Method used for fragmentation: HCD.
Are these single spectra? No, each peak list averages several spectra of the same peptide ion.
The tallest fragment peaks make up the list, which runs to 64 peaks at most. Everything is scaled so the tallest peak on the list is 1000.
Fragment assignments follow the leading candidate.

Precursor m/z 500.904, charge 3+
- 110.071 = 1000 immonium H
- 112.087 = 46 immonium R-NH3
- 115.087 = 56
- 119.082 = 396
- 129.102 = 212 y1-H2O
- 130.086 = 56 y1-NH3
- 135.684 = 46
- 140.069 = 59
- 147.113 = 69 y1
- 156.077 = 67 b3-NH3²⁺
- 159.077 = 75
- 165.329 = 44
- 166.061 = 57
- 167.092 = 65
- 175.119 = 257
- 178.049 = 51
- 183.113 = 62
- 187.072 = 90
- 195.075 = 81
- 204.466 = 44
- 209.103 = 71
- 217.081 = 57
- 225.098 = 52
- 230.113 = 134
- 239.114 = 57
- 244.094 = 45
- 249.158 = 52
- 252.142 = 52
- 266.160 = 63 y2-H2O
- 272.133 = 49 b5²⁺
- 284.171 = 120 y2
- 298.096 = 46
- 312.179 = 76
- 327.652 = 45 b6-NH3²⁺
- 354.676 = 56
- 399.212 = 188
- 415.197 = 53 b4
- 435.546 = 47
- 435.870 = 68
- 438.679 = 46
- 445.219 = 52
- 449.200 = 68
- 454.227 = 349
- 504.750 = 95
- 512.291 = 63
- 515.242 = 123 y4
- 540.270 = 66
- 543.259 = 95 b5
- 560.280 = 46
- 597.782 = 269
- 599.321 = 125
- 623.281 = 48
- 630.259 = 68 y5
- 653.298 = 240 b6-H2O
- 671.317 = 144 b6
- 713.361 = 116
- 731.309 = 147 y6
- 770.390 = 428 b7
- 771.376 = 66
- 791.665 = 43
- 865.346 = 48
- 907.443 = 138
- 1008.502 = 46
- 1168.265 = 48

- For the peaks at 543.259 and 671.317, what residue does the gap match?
  A gap of 128.058 fits glutamine (Q), residue mass 128.059.

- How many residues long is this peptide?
  Length: 13 residues.

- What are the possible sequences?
  GNRSQQVTDAC[Carbamidomethyl]HK
Reliability: 0.99